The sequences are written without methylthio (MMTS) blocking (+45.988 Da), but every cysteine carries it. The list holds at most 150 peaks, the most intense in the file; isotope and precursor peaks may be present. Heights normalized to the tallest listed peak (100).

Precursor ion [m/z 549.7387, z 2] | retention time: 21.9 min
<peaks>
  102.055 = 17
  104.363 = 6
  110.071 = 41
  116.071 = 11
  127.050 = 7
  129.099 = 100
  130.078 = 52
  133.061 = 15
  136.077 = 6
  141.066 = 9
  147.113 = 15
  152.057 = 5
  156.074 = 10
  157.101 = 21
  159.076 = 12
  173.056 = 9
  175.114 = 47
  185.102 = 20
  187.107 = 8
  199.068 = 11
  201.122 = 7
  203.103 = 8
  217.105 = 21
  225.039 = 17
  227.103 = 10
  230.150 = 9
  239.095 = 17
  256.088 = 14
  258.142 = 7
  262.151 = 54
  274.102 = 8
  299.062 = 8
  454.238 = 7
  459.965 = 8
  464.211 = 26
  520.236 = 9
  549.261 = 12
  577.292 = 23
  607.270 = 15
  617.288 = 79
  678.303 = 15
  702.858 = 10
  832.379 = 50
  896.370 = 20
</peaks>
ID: TTGDM(ox)ISDSR (0.90)
Mods: oxidation on M5
Theoretical neutral mass: 1097.4659 Da
Precursor error: -2.8 ppm
Share of listed intensity explained: 21%
Cleavages seen: 4 of 9
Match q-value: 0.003
Neutral mass: 1097.463 Da
Order not shown by the fragments: G3-M5, S7-D8, S9-R10
Fragment assignments: y2 (262.151), y4 (464.211), y5 (577.292), y8 (896.370), b2 (203.103), y8-CH4SO (832.379)

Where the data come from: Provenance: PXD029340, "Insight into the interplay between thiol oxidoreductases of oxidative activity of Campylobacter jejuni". The biological material was derived from Campylobacter jejuni subsp. jejuni 81116. Sample details: strain: 81116; genome: CP000814; material: cells; extract: periplasmic proteins (osmotic shock, TCA precipitation); medium: BHI with 5% fetal bovine serum; time: 16-18 h; setting: microaerobic, 37 °C. Cleavage enzyme: trypsin. MS/MS acquired on Q Exactive.